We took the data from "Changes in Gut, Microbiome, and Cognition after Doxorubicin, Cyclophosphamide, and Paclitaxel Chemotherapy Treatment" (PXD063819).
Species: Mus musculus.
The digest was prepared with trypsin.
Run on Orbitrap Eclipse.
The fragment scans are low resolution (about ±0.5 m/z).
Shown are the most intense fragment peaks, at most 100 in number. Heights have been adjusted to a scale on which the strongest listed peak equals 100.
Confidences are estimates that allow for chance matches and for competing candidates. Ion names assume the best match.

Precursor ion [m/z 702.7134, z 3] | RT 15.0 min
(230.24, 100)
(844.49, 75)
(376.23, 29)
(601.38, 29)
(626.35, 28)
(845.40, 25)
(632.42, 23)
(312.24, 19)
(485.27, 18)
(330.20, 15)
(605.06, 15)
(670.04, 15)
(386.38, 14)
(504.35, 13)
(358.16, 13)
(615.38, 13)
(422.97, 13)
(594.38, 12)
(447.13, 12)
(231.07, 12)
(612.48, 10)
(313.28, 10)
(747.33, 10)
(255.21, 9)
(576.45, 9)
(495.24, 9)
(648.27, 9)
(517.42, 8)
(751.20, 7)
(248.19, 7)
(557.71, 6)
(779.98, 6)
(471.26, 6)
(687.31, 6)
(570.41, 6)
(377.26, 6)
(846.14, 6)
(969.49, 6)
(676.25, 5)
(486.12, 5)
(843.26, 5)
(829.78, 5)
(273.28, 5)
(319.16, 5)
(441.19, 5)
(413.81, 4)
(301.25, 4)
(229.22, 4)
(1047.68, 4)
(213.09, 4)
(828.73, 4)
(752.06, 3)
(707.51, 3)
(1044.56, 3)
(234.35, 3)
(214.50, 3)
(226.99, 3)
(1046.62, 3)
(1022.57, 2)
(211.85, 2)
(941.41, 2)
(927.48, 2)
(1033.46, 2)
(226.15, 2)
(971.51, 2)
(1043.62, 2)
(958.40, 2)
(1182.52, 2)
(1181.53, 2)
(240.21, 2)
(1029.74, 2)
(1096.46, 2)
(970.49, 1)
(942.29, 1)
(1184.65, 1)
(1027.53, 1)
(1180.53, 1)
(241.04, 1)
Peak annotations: b4^2+ 330.20, y1 376.23, y1 iso1 377.26, b6^2+ 422.97, y2-H2O 471.26, b6 844.49, b6 iso1 845.40, y13^2+ 846.14
Proposed peptide: (tmt)-SVENGQSTEILDDLK(tmt)
Certainty: low
Measured neutral mass: 2105.118 Da